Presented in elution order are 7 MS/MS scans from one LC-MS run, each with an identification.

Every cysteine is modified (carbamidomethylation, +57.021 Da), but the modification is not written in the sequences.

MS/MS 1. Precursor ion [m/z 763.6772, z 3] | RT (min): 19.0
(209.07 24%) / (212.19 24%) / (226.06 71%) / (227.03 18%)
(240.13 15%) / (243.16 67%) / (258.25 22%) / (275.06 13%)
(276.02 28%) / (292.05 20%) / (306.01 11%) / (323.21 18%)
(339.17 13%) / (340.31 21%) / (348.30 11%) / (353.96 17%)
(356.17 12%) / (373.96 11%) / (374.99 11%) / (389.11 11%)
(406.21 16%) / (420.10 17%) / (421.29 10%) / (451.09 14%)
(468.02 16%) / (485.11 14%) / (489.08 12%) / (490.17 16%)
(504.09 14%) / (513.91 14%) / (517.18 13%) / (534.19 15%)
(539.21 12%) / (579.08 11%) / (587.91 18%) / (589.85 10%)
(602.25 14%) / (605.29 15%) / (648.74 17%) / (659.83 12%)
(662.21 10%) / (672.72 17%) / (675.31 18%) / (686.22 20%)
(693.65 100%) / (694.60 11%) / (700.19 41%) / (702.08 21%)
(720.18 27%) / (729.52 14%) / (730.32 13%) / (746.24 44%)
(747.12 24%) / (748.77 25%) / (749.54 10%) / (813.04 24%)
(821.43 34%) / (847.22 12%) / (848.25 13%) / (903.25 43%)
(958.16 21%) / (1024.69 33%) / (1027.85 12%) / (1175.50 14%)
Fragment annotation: y(2) = 276.02; y(4) = 489.08; y(9)^2 = 539.21; y(10)^2 = 587.91; y(12)^2 = 693.65; y(14)^2 = 821.43; y(15)^2 = 903.25; b(2) = 243.16; b(4) = 485.11; b(2)-NH3 = 226.06; b(3)-H2O = 339.17; b(16)^2 or y(16)-H2O^2 = 958.16
ID: NQNQYQQPNPDDRSDNVEK
Certainty: 0.99
Molecular formula: C92H141N31O38; Explained intensity: 33%; Protein's organism: Bacillus subtilis

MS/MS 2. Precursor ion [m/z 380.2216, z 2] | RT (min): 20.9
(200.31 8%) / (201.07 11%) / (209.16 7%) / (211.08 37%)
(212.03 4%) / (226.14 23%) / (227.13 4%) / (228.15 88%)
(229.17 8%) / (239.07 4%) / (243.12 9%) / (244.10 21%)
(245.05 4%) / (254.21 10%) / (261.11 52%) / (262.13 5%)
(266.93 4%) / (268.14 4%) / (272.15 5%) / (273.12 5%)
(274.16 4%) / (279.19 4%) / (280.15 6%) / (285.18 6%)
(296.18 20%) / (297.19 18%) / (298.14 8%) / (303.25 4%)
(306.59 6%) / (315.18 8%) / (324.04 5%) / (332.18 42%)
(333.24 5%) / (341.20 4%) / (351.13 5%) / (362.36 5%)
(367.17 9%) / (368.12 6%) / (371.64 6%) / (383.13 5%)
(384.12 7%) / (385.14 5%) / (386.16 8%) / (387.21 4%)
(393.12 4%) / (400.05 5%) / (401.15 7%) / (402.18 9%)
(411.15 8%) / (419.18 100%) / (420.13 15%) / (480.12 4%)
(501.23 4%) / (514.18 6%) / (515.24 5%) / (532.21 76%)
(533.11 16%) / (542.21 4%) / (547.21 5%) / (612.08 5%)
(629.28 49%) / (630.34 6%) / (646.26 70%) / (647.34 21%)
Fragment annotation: y(2) = 261.11; y(3) = 332.18; y(4) = 419.18; y(5) = 532.21; y(6) = 646.26; b(2) = 228.15; b(3) = 341.20; y(2)-H2O = 243.12; y(2)-NH3 = 244.10; y(3)-NH3 = 315.18; y(4)-H2O = 401.15; y(4)-NH3 = 402.18; y(4)-H2O^2 = 201.07; b(2)-NH3 = 211.08; b(4)-NH3 = 411.15; y(4) isotope = 420.13; y(5) isotope = 533.11; y(6) isotope = 647.34
ID: LNISANK
Certainty: 0.98
Molecular formula: C32H58N10O11; Explained intensity: 64%; Protein's organism: Bacillus subtilis

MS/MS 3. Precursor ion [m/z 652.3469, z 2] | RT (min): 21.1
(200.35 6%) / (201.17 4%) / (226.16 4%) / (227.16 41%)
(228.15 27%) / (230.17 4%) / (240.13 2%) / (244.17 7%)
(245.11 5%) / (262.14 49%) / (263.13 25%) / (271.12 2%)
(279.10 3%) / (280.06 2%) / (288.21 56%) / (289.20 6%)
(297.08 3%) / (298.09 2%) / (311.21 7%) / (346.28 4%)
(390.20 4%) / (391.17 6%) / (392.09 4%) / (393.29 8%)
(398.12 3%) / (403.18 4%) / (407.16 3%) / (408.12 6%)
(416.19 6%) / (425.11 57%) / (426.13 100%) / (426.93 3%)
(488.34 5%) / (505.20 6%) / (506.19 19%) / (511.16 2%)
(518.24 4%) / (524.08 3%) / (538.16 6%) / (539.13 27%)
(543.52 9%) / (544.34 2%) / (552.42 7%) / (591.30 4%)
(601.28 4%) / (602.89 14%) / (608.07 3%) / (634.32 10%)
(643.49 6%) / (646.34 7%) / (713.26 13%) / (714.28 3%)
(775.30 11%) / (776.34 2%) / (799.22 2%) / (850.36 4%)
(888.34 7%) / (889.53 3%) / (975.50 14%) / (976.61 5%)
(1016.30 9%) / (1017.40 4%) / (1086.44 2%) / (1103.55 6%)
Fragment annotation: y(2) = 288.21; y(3) = 403.18; y(4) = 518.24; y(5) = 646.34; y(6) = 775.30; y(7) = 888.34; y(8) = 975.50; y(9) = 1103.55; y(10)^2 = 602.89; b(4) = 416.19; b(9) = 1016.30; y(2)-NH3 = 271.12; y(9)-NH3 = 1086.44; y(9)-H2O^2 = 543.52; b(3)-H2O = 311.21; b(4)-H2O = 398.12; b(5)-H2O = 511.16; y(6) isotope = 776.34; y(7) isotope = 889.53; y(8) isotope = 976.61; b(9) isotope = 1017.40
ID: VTQSLEKDDIR
Certainty: 0.99
Molecular formula: C54H94N16O21; Explained intensity: 26%; Protein's organism: Bacillus subtilis

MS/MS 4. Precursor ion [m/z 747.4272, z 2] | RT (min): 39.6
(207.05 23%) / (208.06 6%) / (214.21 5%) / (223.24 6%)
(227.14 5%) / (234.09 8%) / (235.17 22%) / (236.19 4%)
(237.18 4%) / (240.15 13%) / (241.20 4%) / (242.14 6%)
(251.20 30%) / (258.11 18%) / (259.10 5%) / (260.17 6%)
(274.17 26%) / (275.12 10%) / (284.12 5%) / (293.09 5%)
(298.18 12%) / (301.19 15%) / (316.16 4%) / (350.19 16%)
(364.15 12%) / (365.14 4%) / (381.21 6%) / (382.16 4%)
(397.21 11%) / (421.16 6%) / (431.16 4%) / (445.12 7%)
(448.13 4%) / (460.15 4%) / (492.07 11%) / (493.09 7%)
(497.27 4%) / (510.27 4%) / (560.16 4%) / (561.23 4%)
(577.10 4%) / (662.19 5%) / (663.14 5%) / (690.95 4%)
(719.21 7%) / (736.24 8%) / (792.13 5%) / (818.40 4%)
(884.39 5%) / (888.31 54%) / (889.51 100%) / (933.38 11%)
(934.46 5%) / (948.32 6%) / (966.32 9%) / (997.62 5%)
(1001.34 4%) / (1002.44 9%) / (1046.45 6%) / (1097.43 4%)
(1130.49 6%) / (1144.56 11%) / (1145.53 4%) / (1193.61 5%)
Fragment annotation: y(2) = 260.17; y(3) = 397.21; y(4) = 510.27; y(8) = 884.39; y(9) = 997.62; y(10) = 1144.56; y(12)^2 = 690.95; b(2) = 251.20; b(3) = 350.19; b(4) = 497.27; b(10) = 1097.43; y(2)-H2O = 242.14; b(9)-H2O = 966.32; a(2) = 223.24; y(10) isotope = 1145.53
ID: IHVFIATSDIHLK
Certainty: 0.90
Molecular formula: C70H112N18O18; Explained intensity: 20%; Protein's organism: Bacillus subtilis

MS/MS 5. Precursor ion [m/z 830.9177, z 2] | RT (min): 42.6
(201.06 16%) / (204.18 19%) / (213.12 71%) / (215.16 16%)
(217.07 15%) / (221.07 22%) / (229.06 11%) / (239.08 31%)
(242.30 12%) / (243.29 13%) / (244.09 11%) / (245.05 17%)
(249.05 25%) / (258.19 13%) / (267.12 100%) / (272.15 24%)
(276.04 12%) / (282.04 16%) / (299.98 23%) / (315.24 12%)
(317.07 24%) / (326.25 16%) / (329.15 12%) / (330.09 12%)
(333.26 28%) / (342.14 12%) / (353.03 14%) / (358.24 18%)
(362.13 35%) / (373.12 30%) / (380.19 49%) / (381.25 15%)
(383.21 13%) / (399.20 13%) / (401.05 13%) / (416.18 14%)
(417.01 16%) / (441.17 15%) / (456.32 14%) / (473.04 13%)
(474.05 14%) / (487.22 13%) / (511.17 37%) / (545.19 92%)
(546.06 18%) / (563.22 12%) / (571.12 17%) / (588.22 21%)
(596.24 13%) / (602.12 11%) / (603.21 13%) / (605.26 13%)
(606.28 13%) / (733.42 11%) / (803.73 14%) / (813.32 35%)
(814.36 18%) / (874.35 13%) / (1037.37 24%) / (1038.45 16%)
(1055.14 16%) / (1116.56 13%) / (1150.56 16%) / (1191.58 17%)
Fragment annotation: y(3) = 333.26; y(5) = 545.19; y(9) = 1037.37; y(10) = 1150.56; b(2) = 267.12; b(3) = 380.19; b(4) = 511.17; b(7) = 874.35; b(9) = 1116.56; y(2)-NH3 = 229.06; y(3)-H2O = 315.24; b(2)-H2O = 249.05; b(3)-H2O = 362.13; b(5)-H2O = 606.28; a(2) = 239.08; a(5) = 596.24; b(3) isotope = 381.25; y(5) isotope = 546.06; y(9) isotope = 1038.45
ID: HEIMLSYLEPDSVK
Certainty: 0.99
Molecular formula: C74H117N17O24S; Explained intensity: 42%; Protein's organism: Bacillus subtilis

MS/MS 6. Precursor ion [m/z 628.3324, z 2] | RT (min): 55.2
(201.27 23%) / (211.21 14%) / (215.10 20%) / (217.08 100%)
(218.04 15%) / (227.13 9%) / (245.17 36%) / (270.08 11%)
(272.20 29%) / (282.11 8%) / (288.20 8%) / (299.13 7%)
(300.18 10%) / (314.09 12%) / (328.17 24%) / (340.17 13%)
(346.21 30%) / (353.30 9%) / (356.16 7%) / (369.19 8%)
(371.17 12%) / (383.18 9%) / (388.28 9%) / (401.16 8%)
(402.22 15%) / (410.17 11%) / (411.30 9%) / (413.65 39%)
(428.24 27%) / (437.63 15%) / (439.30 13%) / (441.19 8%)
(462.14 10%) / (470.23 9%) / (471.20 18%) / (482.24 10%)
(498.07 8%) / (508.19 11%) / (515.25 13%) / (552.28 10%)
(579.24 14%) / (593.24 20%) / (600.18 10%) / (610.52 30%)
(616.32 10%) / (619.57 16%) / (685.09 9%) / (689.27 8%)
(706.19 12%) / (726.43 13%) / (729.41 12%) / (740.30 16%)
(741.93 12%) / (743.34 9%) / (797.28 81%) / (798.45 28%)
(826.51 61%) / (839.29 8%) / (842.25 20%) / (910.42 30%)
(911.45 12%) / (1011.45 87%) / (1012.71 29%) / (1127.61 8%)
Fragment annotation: y(4) = 462.14; y(5) = 593.24; y(6) = 740.30; y(7) = 797.28; y(8) = 910.42; y(9) = 1011.45; b(2) = 245.17; b(3) = 346.21; b(2)-H2O = 227.13; b(3)-H2O = 328.17; b(4)-H2O = 441.19; a(2) = 217.08; y(7) isotope = 798.45; y(8) isotope = 911.45
ID: MITLGFMSLSR
Certainty: 0.99
Molecular formula: C55H94N14O15S2; Explained intensity: 41%; Protein's organism: Bacillus subtilis

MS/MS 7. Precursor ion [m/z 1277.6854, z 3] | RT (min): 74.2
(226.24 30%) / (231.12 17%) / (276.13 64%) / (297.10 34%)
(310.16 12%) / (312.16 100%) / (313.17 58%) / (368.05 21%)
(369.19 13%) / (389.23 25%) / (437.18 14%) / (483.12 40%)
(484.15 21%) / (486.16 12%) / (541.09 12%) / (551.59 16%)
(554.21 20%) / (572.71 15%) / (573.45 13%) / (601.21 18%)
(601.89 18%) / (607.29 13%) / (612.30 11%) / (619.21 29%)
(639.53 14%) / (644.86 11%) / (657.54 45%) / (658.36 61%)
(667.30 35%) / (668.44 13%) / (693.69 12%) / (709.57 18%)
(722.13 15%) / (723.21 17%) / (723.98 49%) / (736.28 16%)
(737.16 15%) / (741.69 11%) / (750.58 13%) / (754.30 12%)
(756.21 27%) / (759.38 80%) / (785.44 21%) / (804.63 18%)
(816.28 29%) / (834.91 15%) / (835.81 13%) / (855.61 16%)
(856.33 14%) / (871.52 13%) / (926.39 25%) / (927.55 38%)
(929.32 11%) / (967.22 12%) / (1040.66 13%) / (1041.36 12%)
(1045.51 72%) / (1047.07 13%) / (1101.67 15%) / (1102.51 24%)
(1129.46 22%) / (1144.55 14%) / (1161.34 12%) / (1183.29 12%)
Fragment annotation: y(2) = 312.16; y(7) = 785.44; y(8) = 856.33; y(9) = 927.55; y(10) = 1040.66; y(22)^2 = 1101.67; b(3) = 276.13; b(4) = 389.23; b(11) = 1045.51; b(12) = 1144.55; b(12)^2 = 572.71; b(16)^2 = 759.38
ID: GAFLPSKGESAVGLMALIPQAADALSVPVIAAGGMIDHR
Certainty: 0.99
Molecular formula: C170H280N46O50S2; Explained intensity: 31%; Protein's organism: Bacillus subtilis

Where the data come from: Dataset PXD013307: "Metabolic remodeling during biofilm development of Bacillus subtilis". Source species: Bacillus subtilis subsp. subtilis NCIB 3610 = ATCC 6051 = DSM 10. Conditions of this sample: strain: NCIB 3610; material: pellicle biofilm cells; time: 28 h. Peptides were generated by digestion with trypsin. Acquired with HCD fragmentation. Fragment tolerance: 0.5 m/z.